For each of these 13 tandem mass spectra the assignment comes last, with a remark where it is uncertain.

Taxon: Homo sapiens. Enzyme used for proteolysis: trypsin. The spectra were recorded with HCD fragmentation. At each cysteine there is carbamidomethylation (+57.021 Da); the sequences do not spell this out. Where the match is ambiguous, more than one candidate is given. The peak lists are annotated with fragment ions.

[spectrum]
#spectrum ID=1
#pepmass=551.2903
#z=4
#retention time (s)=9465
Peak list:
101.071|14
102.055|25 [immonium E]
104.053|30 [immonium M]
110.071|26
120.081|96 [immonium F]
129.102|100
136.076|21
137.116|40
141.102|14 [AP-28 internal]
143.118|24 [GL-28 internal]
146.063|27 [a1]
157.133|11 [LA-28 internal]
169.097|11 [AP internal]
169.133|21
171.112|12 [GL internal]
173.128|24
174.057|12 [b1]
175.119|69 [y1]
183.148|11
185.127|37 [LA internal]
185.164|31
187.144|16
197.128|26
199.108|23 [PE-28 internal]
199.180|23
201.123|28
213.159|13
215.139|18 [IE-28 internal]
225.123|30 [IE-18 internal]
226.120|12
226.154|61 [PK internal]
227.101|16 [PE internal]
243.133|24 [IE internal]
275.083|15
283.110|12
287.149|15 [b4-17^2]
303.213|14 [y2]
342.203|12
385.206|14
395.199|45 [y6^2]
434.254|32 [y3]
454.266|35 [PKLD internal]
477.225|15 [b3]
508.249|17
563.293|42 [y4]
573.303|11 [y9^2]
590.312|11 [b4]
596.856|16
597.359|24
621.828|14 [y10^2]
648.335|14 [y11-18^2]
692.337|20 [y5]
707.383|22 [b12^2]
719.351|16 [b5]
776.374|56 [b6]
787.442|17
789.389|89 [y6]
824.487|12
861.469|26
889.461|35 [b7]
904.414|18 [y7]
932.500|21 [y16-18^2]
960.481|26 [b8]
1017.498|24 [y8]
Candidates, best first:
1. [Acetyl]-MFRIEGLAPKLDPEEMKR	99%
Chemical formula: C97H160N26O28S2 | Protein's organism: Homo sapiens

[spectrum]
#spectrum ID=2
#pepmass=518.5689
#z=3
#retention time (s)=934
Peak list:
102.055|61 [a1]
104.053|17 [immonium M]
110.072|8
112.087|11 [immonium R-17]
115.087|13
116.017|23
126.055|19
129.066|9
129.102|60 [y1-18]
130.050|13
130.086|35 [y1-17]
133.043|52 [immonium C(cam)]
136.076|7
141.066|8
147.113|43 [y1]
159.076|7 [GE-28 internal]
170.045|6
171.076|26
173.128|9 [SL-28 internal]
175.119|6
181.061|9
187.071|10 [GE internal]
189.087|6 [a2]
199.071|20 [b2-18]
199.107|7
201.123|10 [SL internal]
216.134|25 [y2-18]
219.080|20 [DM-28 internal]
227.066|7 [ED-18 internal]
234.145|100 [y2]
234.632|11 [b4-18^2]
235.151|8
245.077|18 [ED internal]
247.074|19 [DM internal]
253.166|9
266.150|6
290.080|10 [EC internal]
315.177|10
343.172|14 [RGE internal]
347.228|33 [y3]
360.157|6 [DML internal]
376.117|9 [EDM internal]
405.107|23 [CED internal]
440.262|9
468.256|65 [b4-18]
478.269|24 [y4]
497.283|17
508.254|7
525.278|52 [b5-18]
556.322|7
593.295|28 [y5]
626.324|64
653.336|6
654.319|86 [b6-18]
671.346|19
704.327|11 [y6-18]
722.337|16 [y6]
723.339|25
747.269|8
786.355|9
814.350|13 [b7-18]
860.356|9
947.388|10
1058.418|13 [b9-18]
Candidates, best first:
1. ESLRGECEDMLSK	99%
Chemical formula: C61H104N18O25S2 | Protein's organism: Homo sapiens

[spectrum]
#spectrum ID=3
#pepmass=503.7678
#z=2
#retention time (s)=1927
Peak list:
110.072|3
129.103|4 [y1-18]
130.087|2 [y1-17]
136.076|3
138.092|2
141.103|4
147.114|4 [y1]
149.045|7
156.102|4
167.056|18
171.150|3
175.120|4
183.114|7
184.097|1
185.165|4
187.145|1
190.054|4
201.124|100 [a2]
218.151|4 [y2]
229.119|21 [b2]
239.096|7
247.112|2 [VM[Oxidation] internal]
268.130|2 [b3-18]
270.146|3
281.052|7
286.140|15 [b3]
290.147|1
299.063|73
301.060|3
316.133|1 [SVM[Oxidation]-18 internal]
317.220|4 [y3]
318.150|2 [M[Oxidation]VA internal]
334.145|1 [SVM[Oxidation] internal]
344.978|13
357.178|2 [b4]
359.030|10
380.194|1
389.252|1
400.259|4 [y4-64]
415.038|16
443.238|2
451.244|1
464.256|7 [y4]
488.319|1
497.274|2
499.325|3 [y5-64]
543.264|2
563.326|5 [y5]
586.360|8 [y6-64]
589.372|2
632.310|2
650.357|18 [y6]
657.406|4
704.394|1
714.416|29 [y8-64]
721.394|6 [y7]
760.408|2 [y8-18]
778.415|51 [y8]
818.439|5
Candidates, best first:
1. DLGASVM[Oxidation]VAK	99%
Chemical formula: C42H75N11O15S | Protein's organism: Homo sapiens

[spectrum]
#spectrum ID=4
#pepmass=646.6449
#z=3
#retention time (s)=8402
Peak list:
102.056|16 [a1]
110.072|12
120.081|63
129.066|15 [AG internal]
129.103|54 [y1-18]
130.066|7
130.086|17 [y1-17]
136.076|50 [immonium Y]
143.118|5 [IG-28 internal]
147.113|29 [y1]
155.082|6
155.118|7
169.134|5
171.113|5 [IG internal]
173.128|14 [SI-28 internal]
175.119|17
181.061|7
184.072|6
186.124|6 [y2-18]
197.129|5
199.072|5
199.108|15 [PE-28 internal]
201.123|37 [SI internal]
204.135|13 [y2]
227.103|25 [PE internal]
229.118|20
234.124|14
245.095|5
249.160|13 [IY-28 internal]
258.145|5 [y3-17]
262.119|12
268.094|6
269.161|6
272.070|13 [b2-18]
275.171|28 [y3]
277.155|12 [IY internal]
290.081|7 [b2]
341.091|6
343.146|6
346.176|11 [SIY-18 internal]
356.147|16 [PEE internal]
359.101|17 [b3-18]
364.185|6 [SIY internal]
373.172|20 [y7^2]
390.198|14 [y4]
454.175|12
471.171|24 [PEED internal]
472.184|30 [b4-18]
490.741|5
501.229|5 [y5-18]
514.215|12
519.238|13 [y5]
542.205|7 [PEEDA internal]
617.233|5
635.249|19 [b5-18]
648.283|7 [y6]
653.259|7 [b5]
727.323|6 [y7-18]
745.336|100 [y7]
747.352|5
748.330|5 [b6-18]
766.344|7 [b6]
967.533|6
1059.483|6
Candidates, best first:
1. ECSIYLIGGSIPEEDAGK	99%
Chemical formula: C83H132N20O31S | Protein's organism: Homo sapiens

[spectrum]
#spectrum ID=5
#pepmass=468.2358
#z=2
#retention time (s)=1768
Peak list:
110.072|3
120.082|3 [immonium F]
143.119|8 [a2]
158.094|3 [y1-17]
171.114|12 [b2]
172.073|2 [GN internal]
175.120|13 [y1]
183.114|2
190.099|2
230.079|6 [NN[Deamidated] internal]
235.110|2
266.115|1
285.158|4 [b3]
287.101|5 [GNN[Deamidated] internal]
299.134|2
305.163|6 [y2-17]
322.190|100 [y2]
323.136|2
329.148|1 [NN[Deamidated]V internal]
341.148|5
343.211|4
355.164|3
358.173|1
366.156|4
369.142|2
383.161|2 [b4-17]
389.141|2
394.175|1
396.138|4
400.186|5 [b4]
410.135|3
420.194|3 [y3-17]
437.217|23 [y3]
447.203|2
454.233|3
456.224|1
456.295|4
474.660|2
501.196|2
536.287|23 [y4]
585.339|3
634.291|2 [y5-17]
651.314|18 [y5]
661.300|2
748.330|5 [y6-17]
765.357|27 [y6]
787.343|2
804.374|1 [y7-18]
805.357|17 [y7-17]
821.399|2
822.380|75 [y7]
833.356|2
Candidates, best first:
1. LGNN[Deamidated]VDFR	99%
Chemical formula: C40H62N12O14 | Protein's organism: Homo sapiens

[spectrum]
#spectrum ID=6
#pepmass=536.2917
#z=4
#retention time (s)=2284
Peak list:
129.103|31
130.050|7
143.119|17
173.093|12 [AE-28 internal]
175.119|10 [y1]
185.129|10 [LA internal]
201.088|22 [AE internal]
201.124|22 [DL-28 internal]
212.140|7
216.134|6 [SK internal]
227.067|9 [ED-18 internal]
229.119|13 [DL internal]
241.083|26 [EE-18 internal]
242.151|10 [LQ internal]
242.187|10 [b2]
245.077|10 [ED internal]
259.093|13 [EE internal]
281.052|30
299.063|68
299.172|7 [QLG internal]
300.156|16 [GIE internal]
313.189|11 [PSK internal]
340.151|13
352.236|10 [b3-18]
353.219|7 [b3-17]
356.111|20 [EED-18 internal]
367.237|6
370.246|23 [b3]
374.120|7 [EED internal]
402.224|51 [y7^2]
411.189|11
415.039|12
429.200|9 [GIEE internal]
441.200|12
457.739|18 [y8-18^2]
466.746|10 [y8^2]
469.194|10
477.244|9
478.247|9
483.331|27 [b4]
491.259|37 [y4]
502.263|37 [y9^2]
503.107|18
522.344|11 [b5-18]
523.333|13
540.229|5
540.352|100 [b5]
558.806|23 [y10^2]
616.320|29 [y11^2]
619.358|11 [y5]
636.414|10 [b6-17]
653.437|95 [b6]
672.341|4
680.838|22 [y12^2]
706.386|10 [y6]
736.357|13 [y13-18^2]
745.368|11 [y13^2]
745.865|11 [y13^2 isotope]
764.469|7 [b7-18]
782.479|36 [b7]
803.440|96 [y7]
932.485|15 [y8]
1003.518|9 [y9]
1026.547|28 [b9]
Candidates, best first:
1. KLQLGIEEDLAEPSKSQTR	99%
Chemical formula: C91H156N26O33 | Protein's organism: Homo sapiens

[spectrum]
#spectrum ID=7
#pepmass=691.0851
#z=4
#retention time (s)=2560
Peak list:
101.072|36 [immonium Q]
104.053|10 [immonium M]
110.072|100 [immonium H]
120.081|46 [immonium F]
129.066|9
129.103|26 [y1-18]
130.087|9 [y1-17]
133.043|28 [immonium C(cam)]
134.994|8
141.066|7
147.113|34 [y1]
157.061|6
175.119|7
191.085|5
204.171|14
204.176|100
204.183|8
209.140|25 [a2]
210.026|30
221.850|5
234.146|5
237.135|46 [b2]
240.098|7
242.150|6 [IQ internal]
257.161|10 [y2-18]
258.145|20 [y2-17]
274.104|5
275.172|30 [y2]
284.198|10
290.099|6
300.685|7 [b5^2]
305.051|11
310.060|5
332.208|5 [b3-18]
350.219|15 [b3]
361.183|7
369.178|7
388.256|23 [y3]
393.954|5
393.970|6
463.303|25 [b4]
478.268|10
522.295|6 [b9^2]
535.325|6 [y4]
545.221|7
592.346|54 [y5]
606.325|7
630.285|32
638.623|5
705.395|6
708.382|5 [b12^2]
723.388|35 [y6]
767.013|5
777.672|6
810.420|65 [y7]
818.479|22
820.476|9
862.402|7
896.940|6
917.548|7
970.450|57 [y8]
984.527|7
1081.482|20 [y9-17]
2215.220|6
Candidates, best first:
1. HVLIHTGERPFQCSQCSMGFIQK as its M+1 isotope	45%
2. HVLIHTGERPFQCSQ[Deamidated]CSMGFIQK	40%
3. HVLIHTGERPFQ[Deamidated]CSQCSMGFIQK	5%
Protein's organism: Homo sapiens

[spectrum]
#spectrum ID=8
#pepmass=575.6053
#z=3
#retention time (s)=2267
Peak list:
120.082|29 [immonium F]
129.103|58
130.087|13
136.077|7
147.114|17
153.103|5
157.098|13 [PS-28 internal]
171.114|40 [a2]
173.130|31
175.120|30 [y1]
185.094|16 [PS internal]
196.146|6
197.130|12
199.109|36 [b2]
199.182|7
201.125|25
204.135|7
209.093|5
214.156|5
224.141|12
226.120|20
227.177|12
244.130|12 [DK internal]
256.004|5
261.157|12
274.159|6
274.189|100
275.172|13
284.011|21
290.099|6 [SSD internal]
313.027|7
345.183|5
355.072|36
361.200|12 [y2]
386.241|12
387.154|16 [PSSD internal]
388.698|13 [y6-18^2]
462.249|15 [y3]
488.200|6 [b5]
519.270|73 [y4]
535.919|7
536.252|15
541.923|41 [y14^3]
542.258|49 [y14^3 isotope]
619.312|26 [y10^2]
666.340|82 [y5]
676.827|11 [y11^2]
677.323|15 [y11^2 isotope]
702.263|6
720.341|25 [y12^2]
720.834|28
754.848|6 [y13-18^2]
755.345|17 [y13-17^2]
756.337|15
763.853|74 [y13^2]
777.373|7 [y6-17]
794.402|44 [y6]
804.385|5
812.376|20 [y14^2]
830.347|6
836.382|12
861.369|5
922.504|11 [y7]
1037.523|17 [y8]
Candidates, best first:
1. TPSSDAQ[Deamidated]DKQFGTWR	99%
Chemical formula: C74H109N21O27 | Protein's organism: Homo sapiens

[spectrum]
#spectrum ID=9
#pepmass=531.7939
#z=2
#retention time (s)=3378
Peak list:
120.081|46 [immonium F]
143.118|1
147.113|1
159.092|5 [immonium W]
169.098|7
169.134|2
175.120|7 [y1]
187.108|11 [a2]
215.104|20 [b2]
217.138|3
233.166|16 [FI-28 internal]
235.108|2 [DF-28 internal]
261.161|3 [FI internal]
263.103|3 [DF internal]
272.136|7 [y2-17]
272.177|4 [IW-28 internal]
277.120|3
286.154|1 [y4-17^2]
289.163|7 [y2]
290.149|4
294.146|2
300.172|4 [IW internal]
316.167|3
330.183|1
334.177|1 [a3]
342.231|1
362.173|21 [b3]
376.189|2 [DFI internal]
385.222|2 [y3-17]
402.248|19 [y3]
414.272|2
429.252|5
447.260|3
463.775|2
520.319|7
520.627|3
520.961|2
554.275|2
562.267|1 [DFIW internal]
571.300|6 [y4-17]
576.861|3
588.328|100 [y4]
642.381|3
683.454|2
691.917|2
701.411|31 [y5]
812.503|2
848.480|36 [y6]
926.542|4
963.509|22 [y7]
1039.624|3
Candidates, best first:
1. VDFIWINR	99%
Chemical formula: C51H75N13O12 | Protein's organism: Homo sapiens

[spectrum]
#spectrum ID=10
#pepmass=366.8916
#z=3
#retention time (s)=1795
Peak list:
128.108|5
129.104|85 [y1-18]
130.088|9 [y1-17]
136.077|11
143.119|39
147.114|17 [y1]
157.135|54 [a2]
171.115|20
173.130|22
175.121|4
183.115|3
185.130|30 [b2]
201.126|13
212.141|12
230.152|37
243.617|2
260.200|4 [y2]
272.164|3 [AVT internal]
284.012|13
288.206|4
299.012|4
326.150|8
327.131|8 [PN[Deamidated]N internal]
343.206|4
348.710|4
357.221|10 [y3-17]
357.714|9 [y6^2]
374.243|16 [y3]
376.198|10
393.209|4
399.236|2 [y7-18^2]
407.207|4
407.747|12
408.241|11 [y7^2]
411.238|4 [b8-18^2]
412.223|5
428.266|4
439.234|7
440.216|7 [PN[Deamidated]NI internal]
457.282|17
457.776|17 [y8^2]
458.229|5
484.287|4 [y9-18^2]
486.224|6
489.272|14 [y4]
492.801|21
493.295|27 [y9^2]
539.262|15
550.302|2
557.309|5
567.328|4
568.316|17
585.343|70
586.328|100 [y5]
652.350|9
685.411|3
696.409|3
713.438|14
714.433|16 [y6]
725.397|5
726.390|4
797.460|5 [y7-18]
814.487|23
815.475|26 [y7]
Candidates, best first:
1. LAVTKPN[Deamidated]NIK	98%
Chemical formula: C49H87N13O15 | Protein's organism: Homo sapiens

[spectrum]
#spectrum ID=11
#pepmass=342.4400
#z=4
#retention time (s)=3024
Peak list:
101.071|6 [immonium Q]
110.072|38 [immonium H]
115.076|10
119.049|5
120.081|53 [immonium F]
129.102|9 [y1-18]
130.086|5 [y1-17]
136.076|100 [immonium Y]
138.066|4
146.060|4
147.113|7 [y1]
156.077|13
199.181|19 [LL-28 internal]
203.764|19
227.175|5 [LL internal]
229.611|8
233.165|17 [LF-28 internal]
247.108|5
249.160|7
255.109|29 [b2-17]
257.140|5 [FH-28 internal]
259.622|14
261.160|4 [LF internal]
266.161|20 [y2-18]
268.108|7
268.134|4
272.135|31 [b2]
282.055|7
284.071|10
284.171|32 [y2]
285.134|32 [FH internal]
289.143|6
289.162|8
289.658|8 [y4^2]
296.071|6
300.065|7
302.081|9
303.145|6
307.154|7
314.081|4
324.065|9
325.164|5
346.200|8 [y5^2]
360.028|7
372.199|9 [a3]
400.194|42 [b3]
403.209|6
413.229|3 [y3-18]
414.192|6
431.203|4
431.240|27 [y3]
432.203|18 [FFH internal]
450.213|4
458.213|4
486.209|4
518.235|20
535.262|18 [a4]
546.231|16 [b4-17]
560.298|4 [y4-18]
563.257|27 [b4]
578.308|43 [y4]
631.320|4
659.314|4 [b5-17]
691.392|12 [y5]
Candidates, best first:
1. DRQYLLFFHK	90%
Chemical formula: C66H95N17O15 | Protein's organism: Homo sapiens

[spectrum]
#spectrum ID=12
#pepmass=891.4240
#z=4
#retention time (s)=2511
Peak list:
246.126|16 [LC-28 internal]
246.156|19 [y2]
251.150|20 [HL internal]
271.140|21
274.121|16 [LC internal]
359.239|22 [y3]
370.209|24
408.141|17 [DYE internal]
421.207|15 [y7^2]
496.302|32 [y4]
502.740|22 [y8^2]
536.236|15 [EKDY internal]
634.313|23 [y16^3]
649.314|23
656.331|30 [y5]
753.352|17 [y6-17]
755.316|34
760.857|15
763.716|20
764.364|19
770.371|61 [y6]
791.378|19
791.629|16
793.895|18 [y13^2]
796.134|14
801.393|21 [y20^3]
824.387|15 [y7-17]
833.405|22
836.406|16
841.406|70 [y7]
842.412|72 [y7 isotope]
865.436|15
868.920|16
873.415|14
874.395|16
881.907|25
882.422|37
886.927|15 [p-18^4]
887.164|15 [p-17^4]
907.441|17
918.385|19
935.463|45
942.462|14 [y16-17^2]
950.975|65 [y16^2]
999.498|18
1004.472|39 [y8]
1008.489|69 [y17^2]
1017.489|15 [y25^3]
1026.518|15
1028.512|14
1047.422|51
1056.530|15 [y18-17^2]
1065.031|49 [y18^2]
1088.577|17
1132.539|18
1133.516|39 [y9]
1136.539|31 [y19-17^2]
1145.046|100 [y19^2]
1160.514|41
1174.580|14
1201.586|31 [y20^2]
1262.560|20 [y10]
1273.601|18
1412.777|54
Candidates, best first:
1. [Acetyl]-NLNEKDYELLCLDGTRKPVEEYANCHLAR	90%
Chemical formula: C152H240N44O51S2 | Protein's organism: Homo sapiens

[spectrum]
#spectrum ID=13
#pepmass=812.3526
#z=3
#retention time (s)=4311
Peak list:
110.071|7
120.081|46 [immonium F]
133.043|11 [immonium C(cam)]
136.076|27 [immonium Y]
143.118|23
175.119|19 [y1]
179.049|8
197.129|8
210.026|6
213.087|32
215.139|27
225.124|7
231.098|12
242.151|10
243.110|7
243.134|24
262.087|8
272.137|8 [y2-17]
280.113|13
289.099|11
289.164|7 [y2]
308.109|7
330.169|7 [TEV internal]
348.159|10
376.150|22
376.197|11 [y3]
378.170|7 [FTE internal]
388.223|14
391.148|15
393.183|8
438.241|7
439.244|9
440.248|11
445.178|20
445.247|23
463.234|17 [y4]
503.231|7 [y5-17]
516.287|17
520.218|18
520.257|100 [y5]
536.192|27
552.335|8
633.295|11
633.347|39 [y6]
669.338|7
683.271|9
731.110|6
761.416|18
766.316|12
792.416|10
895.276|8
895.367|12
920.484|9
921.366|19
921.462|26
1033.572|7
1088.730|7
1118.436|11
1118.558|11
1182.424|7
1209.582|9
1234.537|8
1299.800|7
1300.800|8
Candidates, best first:
1. [Acetyl]-EGYCFTEVLQNMCQIGSSNR	90%
Chemical formula: C100H155N29O36S3 | Protein's organism: Homo sapiens